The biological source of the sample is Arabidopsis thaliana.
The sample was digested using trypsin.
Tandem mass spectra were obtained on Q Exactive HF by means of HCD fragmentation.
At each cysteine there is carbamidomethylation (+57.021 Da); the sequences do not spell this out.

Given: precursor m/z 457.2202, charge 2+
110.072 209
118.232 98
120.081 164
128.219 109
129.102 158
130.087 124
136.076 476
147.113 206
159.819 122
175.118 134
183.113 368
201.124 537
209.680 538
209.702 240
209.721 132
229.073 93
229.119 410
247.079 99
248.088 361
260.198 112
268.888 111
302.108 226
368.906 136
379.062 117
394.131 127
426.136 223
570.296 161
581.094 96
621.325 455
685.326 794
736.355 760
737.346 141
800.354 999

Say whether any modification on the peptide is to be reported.
Yes (oxidation on M5).

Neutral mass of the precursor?
912.426 Da, which is the difference m/z − 1.00728 multiplied by 2.

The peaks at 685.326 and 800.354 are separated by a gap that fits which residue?
A gap of 115.028 fits aspartate (D), residue mass 115.027.

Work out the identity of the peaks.
y1 147.113; y2 260.198; y4 570.296; y5 685.326; y6 800.354; b2 229.119; y1-H2O 129.102; y1-NH3 130.087; y5-CH4SO 621.325; y6-CH4SO 736.355; a2 201.124; DYM[Oxidation] internal 426.136; immonium Y 136.076

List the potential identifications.
  LDDYM[Oxidation]LK: 99%